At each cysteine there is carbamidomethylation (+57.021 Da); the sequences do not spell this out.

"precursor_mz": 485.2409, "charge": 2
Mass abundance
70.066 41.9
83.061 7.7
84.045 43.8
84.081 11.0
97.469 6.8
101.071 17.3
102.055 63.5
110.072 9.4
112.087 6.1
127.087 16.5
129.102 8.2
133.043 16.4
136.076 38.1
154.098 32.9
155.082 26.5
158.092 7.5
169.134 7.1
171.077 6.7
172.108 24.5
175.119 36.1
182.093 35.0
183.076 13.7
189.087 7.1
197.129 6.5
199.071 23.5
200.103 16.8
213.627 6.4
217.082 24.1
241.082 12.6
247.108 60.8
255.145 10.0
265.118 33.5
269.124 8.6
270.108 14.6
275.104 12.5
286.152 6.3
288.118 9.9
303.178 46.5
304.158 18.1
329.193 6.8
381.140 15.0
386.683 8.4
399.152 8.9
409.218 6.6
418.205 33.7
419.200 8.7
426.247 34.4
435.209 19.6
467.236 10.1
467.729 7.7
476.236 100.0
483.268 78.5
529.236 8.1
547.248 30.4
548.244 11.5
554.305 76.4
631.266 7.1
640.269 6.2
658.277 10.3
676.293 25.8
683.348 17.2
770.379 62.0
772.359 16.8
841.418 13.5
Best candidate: QASQ(deam)AGPGPR
Probability correct: 0.99
Calculated mass: 968.4676 Da | Matched intensity: 56% | Bonds covered: 8 of 9 | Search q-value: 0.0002 | Organism: Mus musculus | Order not shown by the fragments: G8-P9
Matched peaks:
ion	m/z
imm P	70.07
imm Q-NH3	84.05
a1	101.07
imm R-NH3	112.09
GP-CO internal	127.09
GP internal	155.08
y1-NH3	158.09
a2	172.11
y1	175.12
b2-H2O	182.09
b2-NH3	183.08
SQ(deam)-CO internal	189.09
SQ(deam)-H2O internal	199.07
b2	200.10
SQ(deam) internal	217.08
y2-NH3	255.15
b3-H2O	269.12
b3-NH3	270.11
ASQ(deam) internal	288.12
y3	329.19
b4-NH3	399.15
y4-NH3	409.22
y4	426.25
precursor-H2O 2+	476.24
y5	483.27
y6	554.31
y7	683.35
y8	770.38
y9	841.42

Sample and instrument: The sample originates from Mus musculus. Sample details: genotype: wild type. Protein digestion was performed with trypsin. Mass spectrometer: Q Exactive Plus. Fragmentation method: HCD.